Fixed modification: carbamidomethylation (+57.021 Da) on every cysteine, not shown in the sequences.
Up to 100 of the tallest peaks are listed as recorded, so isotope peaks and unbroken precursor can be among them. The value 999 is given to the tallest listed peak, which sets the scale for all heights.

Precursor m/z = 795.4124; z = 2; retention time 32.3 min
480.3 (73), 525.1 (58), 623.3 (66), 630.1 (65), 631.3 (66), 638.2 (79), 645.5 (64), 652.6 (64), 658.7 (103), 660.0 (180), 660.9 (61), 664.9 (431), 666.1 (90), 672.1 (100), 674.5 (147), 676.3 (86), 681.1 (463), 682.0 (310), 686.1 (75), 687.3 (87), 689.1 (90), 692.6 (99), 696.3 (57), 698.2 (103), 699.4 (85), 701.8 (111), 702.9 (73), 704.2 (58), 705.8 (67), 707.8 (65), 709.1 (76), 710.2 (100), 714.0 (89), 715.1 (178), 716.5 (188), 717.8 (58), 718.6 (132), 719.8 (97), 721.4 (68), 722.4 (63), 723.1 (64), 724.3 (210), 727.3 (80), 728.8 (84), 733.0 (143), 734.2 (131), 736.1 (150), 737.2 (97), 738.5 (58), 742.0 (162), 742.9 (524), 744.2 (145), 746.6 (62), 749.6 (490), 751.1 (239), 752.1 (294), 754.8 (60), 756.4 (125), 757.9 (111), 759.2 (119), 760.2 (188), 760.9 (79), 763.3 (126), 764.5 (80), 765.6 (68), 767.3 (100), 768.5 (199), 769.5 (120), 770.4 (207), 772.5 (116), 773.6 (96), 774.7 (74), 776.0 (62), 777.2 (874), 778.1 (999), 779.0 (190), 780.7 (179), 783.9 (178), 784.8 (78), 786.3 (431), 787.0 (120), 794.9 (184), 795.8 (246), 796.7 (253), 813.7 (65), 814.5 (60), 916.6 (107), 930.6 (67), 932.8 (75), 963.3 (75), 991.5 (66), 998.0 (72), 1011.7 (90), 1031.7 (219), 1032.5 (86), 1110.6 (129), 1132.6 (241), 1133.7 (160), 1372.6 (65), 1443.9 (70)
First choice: TGADLTDLSHVYVAK - 99%
Modified residues: none
Molecular formula: C70H112N18O24
Cleavages seen: 9 of 14
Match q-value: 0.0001
Observed mass: 1588.810 Da
Residues the ladder does not order: T1-A3, D4-L5, L8-S9, Y12-V13
Interpreted peaks: y4 = 480.3, b7 = 674.5, y12++ = 681.1, y6 = 716.5, parent-H2O++ = 786.3, y8 = 916.6, b10 = 1011.7, y9 = 1031.7, y9 isotope = 1032.5, b11 = 1110.6, y10 = 1132.6, y10 isotope = 1133.7, b13 = 1372.6, b14 = 1443.9

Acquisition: Organism: Staphylococcus aureus. Sample details: genotype: wild type; treatment: albumin bait; extract: albumin pull-down. The proteins were cleaved with trypsin. The fragmentation method was CID, and the measurements were made on LTQ Orbitrap Elite. Expect fragment mass errors of up to 0.5 m/z.